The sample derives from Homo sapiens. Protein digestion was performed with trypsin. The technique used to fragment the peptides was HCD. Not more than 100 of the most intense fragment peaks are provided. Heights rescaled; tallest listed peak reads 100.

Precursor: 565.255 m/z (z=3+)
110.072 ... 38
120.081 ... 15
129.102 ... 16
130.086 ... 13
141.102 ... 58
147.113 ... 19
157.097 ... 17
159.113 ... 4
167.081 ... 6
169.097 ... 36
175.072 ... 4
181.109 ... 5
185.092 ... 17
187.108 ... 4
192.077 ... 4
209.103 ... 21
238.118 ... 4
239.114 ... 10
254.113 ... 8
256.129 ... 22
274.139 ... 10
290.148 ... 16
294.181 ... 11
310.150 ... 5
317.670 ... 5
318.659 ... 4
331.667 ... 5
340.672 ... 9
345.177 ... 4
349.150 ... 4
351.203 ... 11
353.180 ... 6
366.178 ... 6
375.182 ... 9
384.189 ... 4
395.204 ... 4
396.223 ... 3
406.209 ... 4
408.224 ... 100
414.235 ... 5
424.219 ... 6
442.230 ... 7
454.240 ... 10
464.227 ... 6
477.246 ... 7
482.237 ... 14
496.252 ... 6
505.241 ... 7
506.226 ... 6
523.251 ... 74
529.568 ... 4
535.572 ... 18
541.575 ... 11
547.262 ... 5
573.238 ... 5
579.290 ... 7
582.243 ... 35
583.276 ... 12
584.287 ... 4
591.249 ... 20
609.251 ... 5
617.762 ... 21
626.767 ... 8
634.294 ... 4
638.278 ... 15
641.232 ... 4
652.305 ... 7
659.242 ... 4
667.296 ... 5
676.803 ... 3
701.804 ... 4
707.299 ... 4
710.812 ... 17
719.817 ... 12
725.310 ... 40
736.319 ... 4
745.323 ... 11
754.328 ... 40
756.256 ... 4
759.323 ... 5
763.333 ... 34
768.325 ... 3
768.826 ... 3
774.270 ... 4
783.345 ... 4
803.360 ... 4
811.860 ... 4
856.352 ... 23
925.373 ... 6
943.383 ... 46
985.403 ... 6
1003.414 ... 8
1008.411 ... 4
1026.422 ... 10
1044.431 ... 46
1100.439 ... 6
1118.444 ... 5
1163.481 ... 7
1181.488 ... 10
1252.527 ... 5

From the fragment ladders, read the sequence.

The precursor has m/z 565.255 and charge 3+, which gives a neutral mass of 1692.743 Da.

From a start of water plus a proton (19.018), the y ions read from the C-terminal end:
y1 147.113: +128.095 = K
y2 294.181: +147.068 = F
y3 351.203: +57.022 = G
y4 408.224: +57.021 = G
y5 523.251: +115.027 = perhaps D
y6 638.278: +115.027 = D
y7 725.310: +87.032 = S
y8 856.352: +131.042 = M
y9 943.383: +87.031 = S
y10 1044.431: +101.048 = T
y11 1181.488: +137.057 = H
y12 1252.527: +71.039 = A
Gap from the last y ion to MH+: 441.22 = residues left unassigned

b ladder, read from the N-terminal end, beginning with a proton (1.007):
b2 169.097: +168.090 = a gap (could be A + P, in either order)
b3 256.129: +87.032 = S
b5 442.230: +186.101 = a gap (could be S + V, in either order)

These steps get as far as <gap 168.090>S<gap 186.101>AHTSMSD<gap 115.027>GGFK, leaving the gaps open.

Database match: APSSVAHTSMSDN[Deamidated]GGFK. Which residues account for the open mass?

168.090 = AP (calculated 168.090)
186.101 = SV (calculated 186.100)
115.027 = N[Deamidated] (calculated 115.027)
The whole peptide comes to 1692.741 Da, against 1692.743 measured.

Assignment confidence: 99%
Fragment ions: 110.07 is imm(H), 120.08 is imm(F), 129.10 is y1-H2O, 130.09 is y1-NH3, 141.10 is a2, 147.11 is y1, 157.10 is internal-PS-CO, 159.11 is internal-SV-CO, 167.08 is internal-PS-H2O, 169.10 is b2, 175.07 is internal-SS, 181.11 is internal-AH-CO, 185.09 is internal-PS, 187.11 is internal-SV, 209.10 is internal-AH, 238.12 is b3-H2O, 239.11 is internal-HT, 256.13 is b3, 274.14 is internal-SSV, 294.18 is y2, 310.15 is internal-AHT, 345.18 is internal-SSVA, 351.20 is y3, 395.20 is internal-SVAH, 408.22 is y4, 414.24 is a5, 424.22 is b5-H2O, 442.23 is b5, 506.23 is y5-NH3, 523.25 is y5, 541.58 is y16+++, 579.29 is internal-PSSVAH, 582.24 is y11-H2O++, 591.25 is y11++, 617.76 is y12-H2O++, 626.77 is y12++, 638.28 is y6, 667.30 is y13-H2O++, 707.30 is y7-H2O, 710.81 is y14-H2O++, 719.82 is y14++, 725.31 is y7, 754.33 is y15-H2O++, 763.33 is y15++, 811.86 is y16++, 856.35 is y8, 925.37 is y9-H2O, 943.38 is y9, 1026.42 is y10-H2O, 1044.43 is y10, 1163.48 is y11-H2O, 1181.49 is y11, 1252.53 is y12